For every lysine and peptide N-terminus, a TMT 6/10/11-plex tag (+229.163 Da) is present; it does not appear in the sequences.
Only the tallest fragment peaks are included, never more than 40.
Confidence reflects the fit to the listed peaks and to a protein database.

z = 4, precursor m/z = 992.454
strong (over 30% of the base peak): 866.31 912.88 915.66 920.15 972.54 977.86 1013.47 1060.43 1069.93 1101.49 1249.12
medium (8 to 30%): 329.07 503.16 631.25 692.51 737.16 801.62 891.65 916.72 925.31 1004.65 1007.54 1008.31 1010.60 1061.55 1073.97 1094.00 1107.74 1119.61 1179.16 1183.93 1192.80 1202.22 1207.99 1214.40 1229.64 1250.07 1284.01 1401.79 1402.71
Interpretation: LDQEGDDVQTAAEEVLADGDTLDFEDDTVQSSGPR
Confidence: 90%
Mods: only the fixed ones
Chemical formula: C161[13C]4H257N42[15N]O70
Intensity explained: 46%
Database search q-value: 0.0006
Protein's organism: Homo sapiens
Neutral mass: 3965.787 Da
Residues whose order the peaks leave open: L1-V8, T10-A11, A12-E13, E14-V15, L16-A17, D20-V29, G33-R35
Interpreted peaks: 329.07: y3, 503.16: y5, 631.25: y6, 891.65: y16++, 915.66: b15++, 920.15: y17++, 977.86: y18++, 1007.54: b17++, 1069.93: y20++, 1094.00: b19++, 1101.49: b8, 1183.93: y22++, 1192.80: b21-H2O++, 1229.64: b9, 1249.12: b22-H2O++, 1284.01: y24++, 1401.79: b11, 1402.71: b11 iso1

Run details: The biological material was derived from Homo sapiens. Digestion: trypsin. These are CID spectra acquired on LTQ Orbitrap. Low-resolution MS/MS; allow 0.5 m/z on fragment masses.